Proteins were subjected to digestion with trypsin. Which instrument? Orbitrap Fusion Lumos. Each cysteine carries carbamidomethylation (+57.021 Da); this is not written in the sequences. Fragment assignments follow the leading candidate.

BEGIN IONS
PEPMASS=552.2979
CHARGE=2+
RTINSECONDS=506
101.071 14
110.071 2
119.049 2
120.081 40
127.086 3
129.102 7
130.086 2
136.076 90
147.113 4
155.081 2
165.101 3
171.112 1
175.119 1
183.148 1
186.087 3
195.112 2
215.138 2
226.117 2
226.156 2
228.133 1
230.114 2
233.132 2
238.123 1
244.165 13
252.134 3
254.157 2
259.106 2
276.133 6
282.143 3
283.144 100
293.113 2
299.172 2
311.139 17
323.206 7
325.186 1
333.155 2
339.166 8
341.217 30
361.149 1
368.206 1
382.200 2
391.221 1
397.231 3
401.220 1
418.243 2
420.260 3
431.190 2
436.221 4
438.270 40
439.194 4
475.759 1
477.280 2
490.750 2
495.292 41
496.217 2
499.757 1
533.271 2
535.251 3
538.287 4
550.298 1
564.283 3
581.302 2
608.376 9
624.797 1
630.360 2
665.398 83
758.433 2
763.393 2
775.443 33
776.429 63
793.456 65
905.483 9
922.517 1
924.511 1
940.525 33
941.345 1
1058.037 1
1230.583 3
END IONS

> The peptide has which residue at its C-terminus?
Lysine, symbol K.

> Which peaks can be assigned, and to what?
147.11 y1 | 244.17 y2 | 341.22 y3 | 438.27 y4 | 495.29 y5 | 608.38 y6 | 665.40 y7 | 793.46 y8 | 397.23 y8++ | 940.53 y9 | 311.14 b2 | 439.19 b3 | 496.22 b4 | 129.10 y1-H2O | 130.09 y1-NH3 | 226.16 y2-H2O | 323.21 y3-H2O | 420.26 y4-H2O | 776.43 y8-NH3 | 283.14 a2 | 127.09 internal-GP-CO | 155.08 internal-GP | 171.11 internal-GL | 186.09 internal-QG | 195.11 internal-PP | 228.13 internal-GLG | 252.13 internal-GPP | 276.13 internal-FQ | 299.17 internal-QGL | 325.19 internal-GLGP | 333.16 internal-FQG | 101.07 Imm-Q | 120.08 Imm-F | 136.08 Imm-Y

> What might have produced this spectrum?
YFQGLGPPPK (confidence 99%)

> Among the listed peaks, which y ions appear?
y1, y2, y3, y4, y5, y6, y7, y8 and y9.